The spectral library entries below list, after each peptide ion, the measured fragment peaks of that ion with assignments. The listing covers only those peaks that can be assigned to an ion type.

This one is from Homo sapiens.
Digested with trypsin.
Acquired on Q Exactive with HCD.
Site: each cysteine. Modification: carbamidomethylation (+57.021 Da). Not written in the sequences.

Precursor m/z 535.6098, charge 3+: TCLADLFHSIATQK
101.071 = 0.305 [Imm-Q], 110.071 = 0.504 [Imm-H], 120.080 = 0.703 [Imm-F], 129.102 = 0.669 [y1-H2O], 130.086 = 0.327 [y1-NH3]
133.043 = 0.155 [Imm-C(cam)], 147.112 = 0.529 [y1], 157.133 = 0.181 [internal LA-CO], 185.128 = 0.234 [internal LA], 201.123 = 0.181 [internal SI]
234.090 = 0.325 [a2], 246.126 = 0.422 [internal CL-CO], 258.144 = 0.187 [y2-NH3], 262.085 = 1.000 [b2], 274.121 = 0.193 [internal CL]
300.155 = 0.531 [internal LAD], 376.222 = 0.152 [y3], 392.717 = 0.306 [y7²⁺], 447.260 = 0.187 [y4], 522.794 = 0.139 [y9²⁺]
580.308 = 0.263 [y10²⁺], 615.826 = 0.547 [y11²⁺], 647.370 = 0.512 [y6], 672.369 = 0.509 [y12²⁺], 784.423 = 0.523 [y7]
931.494 = 0.248 [y8]
Chance of being right: 99%